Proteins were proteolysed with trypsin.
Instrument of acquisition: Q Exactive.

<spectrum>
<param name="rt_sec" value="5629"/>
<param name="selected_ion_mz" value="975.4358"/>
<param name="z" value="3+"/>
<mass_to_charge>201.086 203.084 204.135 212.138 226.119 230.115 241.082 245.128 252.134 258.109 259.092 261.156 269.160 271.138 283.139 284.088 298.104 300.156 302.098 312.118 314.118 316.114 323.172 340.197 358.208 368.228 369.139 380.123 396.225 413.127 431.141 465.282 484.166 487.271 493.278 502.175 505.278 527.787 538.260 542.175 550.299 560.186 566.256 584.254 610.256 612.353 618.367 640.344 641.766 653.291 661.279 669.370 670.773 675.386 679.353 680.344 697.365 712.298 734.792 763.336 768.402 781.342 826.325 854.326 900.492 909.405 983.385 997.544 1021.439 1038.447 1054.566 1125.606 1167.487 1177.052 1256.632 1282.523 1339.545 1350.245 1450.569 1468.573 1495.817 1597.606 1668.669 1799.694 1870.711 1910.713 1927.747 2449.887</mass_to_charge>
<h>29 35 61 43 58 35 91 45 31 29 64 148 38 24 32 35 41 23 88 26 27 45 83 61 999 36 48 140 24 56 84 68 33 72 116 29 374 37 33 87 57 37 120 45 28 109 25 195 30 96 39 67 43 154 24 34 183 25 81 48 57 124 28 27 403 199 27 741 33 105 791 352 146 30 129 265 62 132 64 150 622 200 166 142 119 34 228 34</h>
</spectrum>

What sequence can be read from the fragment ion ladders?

Since the precursor at m/z 975.4358 has charge 3+, its neutral mass is 2923.286 Da.

Beginning at water plus a proton (19.018), read the y ions from the C-terminus:
y2 204.135: +185.117 = maybe G + K; order not shown
y3 261.156: +57.021 = G
y4 358.208: +97.052 = P
y5 505.278: +147.070 = F
y6 618.367: +113.089 = L/I
y7 675.386: +57.019 = G
y9 900.492: +225.106 = maybe P + Q; order not shown
y10 997.544: +97.052 = P
y11 1054.566: +57.022 = G
y12 1125.606: +71.040 = A
y13 1256.632: +131.026 = M
Step from the last y ion to MH+: 1667.66 = a gap that this step does not resolve

From a start of one proton (1.007), the b ions read from the N-terminal end:
b? 300.156: +299.149 = maybe L/I + W; order not shown
b? 566.256: +266.100 = maybe E + H; order not shown
b? 653.291: +87.035 = S
b? 781.342: +128.051 = Q
b? 909.405: +128.063 = Q
b? 1038.447: +129.042 = E
b? 1167.487: +129.040 = E
b? 1282.523: +115.036 = D
b? 1339.545: +57.022 = G
b? 1468.573: +129.028 = E
b? 1597.606: +129.033 = E
b? 1799.694: +202.088 = maybe A + M, or T + T; order not shown
b? 1927.747: +128.053 = maybe Q, or A + G; order not shown

Joining the ladders at b 1597.606 and y 1256.632: 71.06 = A

Putting the steps together: <gap 299.149><gap 266.100>SQQEEDGEEAMAGP<gap 225.106>GLFPG<gap 185.117>. This is not a full sequence. L is written for L/I.

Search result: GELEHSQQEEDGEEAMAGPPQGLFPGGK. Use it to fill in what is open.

299.149: GEL, 299.148 by calculation
266.100: EH, 266.102 by calculation
225.106: PQ, 225.111 by calculation
185.117: GK, 185.116 by calculation
The whole peptide comes to 2923.293 Da, against 2923.286 measured.

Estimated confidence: very strong
What each peak is: 204.135 y2 +GK | 261.156 y3 +G | 358.208 y4 +P | 505.278 y5 +F | 618.367 y6 +L | 675.386 y7 +G | 900.492 y9 +PQ | 997.544 y10 +P | 1054.566 y11 +G | 527.787 y11²⁺ | 1125.606 y12 +A | 1256.632 y13 +M | 300.156 b3 +GEL | 566.256 b5 +EH | 653.291 b6 +S | 781.342 b7 +Q | 909.405 b8 +Q | 1038.447 b9 +E | 1167.487 b10 +E | 584.254 b10²⁺ | 1282.523 b11 +D | 641.766 b11²⁺ | 1339.545 b12 +G | 1468.573 b13 +E | 734.792 b13²⁺ | 1597.606 b14 +E | 1668.669 b15 +A | 1799.694 b16 +M | 1870.711 b17 +A | 1927.747 b18 +G | 340.197 y4-H2O | 763.336 b7-H2O | 1021.439 b9-NH3 | 661.279 b12-H2O²⁺ | 1450.569 b13-H2O | 826.325 b15-NH3²⁺ | 1910.713 b18-NH3 | 538.260 a5 | 201.086 int(EA) | 203.084 int(AM) | 226.119 int(PQ) | 230.115 int(QE-CO) | 241.082 int(EE-H2O) | 245.128 int(FP) | 252.134 int(GPP) | 258.109 int(QE) | 259.092 int(EE) | 283.139 int(PQG) | 284.088 int(EDG-H2O) | 298.104 int(GEE-H2O) | 302.098 int(EDG) | 316.114 int(GEE) | 323.172 int(PPQ) | 396.225 int(PQGL) | 431.141 int(EEDG) | 493.278 int(PPQGL) | 502.175 int(QEED) | 640.344 int(PPQGLF)